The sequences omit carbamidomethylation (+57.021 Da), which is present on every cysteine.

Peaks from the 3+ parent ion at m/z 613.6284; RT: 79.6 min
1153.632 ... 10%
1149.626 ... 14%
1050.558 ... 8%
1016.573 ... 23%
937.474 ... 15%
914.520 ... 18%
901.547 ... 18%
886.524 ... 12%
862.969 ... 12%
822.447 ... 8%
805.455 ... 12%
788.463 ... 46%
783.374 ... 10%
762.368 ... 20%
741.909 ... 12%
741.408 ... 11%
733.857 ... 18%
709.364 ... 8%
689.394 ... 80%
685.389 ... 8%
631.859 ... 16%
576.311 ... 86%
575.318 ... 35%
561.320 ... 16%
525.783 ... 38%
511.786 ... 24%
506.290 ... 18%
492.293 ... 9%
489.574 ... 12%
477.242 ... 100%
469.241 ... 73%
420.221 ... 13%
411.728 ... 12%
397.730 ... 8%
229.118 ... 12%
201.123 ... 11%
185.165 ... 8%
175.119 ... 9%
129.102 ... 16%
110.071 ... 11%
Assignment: SDLGPCEK(prop)IHDENLR
Confidence: 40%
Next best: none
Precursor neutral mass: 1837.863 Da
Explained peaks: 762.368 = y12++; 733.857 = y11++; 110.071 = imm(H); 783.374 = y6; 175.119 = y1

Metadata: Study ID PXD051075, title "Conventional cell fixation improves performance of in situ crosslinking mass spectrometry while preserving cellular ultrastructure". The study's record names Escherichia coli and Homo sapiens. Experimental condition: strain: A549; material: cells; treatment: 4% formaldehyde fixation; dose: 1 mM labeling reagent; time: 30 min labeling; medium: Ham's F-12K with 10% FBS. Enzyme: trypsin. Peptides were fragmented with HCD and the spectra were recorded on Orbitrap Eclipse.